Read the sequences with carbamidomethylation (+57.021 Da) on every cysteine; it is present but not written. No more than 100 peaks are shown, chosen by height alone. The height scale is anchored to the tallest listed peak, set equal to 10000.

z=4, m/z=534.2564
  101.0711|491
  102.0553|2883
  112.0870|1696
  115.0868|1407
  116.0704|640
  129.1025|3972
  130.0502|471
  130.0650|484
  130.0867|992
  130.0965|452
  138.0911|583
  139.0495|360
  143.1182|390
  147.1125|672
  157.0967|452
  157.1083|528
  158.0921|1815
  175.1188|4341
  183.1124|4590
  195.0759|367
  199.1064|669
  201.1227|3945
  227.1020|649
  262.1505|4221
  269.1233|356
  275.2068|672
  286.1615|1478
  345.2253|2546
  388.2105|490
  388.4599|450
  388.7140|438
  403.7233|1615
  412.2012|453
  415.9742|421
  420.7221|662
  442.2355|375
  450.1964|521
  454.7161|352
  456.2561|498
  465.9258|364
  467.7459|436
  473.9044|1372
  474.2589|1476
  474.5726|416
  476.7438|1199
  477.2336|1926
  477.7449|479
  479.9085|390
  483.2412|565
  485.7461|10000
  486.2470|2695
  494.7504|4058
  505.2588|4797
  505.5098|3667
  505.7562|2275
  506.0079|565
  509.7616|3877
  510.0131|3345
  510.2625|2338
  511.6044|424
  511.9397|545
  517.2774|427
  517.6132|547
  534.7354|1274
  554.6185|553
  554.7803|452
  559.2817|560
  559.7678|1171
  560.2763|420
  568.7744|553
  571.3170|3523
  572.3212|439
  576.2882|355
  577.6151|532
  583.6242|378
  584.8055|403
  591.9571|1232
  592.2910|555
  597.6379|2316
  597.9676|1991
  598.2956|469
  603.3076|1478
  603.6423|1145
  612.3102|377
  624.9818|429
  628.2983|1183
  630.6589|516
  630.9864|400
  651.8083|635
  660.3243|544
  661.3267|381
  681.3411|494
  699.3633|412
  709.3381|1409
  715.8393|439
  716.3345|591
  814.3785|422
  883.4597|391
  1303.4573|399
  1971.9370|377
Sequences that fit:
* EVEERS[Phospho]RERPSQPEGLR | fairly high, 90%
Chemical formula: C83H141N30O34P
Theoretical neutral mass: 2132.9964 Da
Protein: Eukaryotic translation initiation factor 4 gamma 1 (EIF4G1, Q04637)
Protein's organism: Homo sapiens
Order not shown by the fragments: E1-R7, E8-R9, G15-L16
Labelled peaks: 175.1188 (y1), 201.1227 (a2), 509.7616 (prec-H3PO4++++), 571.3170 (y5), 510.0131 (prec-H3PO4++++ isotope), 102.0553 (a1), 345.2253 (y3), 510.2625 (prec-H3PO4++++ 2nd isotope), 158.0921 (y1-NH3), 112.0870 (imm(R-NH3)), 286.1615 (y5++), 474.2589 (y4), 157.1083 (y1-H2O), 450.1964 (b10+++), 456.2561 (y4-H2O), 101.0711 (imm(Q)), 572.3212 (y5 isotope), 699.3633 (y6), 584.8055 (y10++), 883.4597 (y8), 442.2355 (y8++), 576.2882 (y10-NH3++)

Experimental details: Sampled organism(s): Homo sapiens. Conditions of this sample: health: multiple myeloma; strain: MM.1S; extract: phosphopeptide enrichment (Fe3+-IMAC). The protein sample was treated with trypsin for digestion. MS/MS on Q Exactive Plus, fragmentation by HCD.